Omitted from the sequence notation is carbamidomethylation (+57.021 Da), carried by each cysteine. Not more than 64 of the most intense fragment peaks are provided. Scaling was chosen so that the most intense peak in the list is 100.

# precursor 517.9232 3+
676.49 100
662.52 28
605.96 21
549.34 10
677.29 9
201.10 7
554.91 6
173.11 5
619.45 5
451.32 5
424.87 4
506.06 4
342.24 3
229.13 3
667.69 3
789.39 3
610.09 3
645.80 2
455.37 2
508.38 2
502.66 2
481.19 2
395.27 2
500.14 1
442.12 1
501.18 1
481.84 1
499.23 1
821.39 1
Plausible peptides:
  TVNEFLSSHGFSAR: firm, 99%
Calculated monoisotopic mass: 1550.7478 Da
Precursor mass error: +0.0 ppm
Matched intensity: 57%
Observed mass: 1550.748 Da
Order not shown by the fragments: T1-V2, F5-L6, S7-R14
Fragment annotation:
676.49 100 [y12++]
662.52 28 [?]
605.96 21 [?]
549.34 10 [?]
677.29 9 [?]
201.10 7 [b2]
554.91 6 [y10++]
173.11 5 [a2]
619.45 5 [y11++]
451.32 5 [y12+++]
424.87 4 [y8++]
506.06 4 [?]
342.24 3 [?]
229.13 3 [y2-NH3]
667.69 3 [?]
789.39 3 [?]
610.09 3 [?]
645.80 2 [?]
455.37 2 [?]
508.38 2 [?]
502.66 2 [?]
481.19 2 [?]
395.27 2 [?]
500.14 1 [?]
442.12 1 [?]
501.18 1 [?]
481.84 1 [?]
499.23 1 [?]
821.39 1 [?]

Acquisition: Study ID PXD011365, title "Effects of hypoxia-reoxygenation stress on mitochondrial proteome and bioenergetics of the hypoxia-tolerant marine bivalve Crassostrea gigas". Taxon: Magallana gigas. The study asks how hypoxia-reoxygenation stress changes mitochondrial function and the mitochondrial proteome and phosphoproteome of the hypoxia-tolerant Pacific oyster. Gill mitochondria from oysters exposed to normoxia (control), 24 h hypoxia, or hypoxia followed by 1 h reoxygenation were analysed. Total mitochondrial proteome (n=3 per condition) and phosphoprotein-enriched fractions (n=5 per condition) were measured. Conditions of this sample: material: gill mitochondria; extract: phosphoprotein-enriched mitochondrial proteins. The proteins had been digested by trypsin. Fragments were measured at unit resolution, so match them within 0.5 m/z.